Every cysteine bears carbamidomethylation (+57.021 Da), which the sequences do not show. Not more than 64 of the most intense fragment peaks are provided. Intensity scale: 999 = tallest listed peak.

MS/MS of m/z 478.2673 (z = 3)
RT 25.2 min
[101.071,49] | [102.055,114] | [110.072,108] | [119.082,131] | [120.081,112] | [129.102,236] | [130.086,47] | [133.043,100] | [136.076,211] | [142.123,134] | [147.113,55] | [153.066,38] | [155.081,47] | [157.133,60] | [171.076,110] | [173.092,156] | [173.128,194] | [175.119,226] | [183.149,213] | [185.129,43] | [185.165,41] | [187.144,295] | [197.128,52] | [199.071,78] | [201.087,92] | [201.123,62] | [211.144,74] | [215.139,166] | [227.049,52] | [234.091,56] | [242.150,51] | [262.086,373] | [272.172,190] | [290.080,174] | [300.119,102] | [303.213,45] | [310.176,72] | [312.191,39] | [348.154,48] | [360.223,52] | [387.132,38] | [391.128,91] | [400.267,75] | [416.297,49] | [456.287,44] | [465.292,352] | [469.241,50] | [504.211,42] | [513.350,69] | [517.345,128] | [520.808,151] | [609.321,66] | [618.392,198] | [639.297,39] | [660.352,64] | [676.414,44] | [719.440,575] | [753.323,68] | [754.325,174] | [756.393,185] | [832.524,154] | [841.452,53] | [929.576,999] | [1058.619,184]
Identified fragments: 175.119 (y1) | 303.213 (y2) | 416.297 (y3) | 517.345 (y4) | 618.392 (y5) | 719.440 (y6) | 360.223 (y6++) | 832.524 (y7) | 929.576 (y8) | 465.292 (y8++) | 1058.619 (y9) | 660.352 (y11++) | 215.139 (b2) | 504.211 (b4) | 456.287 (y8-H2O++) | 520.808 (y9-H2O++) | 197.128 (b2-H2O) | 187.144 (a2) | 183.149 (internal PI-CO) | 211.144 (internal PI) | 234.091 (internal TC-CO) | 262.086 (internal TC) | 290.080 (internal CE) | 312.191 (internal PIT) | 387.132 (internal CEP) | 391.128 (internal TCE) | 102.055 (imm E) | 133.043 (imm C(cam))
Hits: {"ITCEPITTTLKR": "almost certain"}
Mods: only the fixed ones; Formula: C61H109N17O20S; Precursor mass error: +3.2 ppm; Share of listed intensity explained: 60%; Protein match: Sodium channel protein type 7 subunit alpha (SCN7A, Q01118); Position in protein: 1611-1622; Organism: Homo sapiens

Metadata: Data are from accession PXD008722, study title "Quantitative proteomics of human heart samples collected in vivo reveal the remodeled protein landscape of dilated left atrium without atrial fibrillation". The sample was taken from Homo sapiens. The sample: material: right atrium biopsy; clinical group: mitral valve regurgitation; fraction: 7. Digested with trypsin. MS2 spectra: HCD, acquired on Q Exactive.